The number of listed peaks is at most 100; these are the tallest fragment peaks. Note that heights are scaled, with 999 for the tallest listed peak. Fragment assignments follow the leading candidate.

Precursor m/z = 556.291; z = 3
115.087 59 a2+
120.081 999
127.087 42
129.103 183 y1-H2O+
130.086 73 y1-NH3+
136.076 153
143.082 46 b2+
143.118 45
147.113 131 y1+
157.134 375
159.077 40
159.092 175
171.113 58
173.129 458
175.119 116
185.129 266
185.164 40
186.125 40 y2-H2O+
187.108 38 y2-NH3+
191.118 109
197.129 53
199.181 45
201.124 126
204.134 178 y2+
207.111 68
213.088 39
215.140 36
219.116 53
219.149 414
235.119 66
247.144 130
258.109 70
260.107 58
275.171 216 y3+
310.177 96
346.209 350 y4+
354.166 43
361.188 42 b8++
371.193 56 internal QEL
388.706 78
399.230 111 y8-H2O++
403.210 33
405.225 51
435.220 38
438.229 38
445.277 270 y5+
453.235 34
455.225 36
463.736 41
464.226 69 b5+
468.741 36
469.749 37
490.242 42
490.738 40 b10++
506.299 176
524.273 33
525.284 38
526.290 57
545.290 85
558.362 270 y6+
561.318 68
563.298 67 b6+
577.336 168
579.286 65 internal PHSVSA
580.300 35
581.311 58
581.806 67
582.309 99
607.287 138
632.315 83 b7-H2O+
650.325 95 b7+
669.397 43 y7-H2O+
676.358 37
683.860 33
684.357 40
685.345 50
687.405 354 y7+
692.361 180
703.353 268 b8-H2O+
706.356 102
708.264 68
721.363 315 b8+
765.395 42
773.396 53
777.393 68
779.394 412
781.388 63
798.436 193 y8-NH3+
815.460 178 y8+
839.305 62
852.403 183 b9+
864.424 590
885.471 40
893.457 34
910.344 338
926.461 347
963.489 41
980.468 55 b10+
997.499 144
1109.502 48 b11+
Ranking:
1. AAPHSVSAMQELVAAGK: 99%
Mods: none | Formula: C71H119N21O23S | Cleavages seen: 13 of 16 | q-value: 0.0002 | Source protein: Ferredoxin--NADP reductase (F7D13_10415, A0ABX6EJ75) | Location: 198-214 | Observed mass: 1665.851 Da | Order not shown by the fragments: P3-S5
Apparently also in the isolation window: LAFSDAPVYK, 2+, precursor 555.80. Ions: b2+ 185.13; y2+ 310.18; y4+ 506.30; y5+ 577.34; y6+ 692.36; y7+ 779.39; y8+ 926.46; y9+ 997.50

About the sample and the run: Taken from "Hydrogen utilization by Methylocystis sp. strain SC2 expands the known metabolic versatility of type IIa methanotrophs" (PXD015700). Material from Methylocystis hydrogenophila was analysed. Recorded for this sample: strain: SC2; material: cells. The enzyme used for digestion was trypsin. Data acquired on Q Exactive.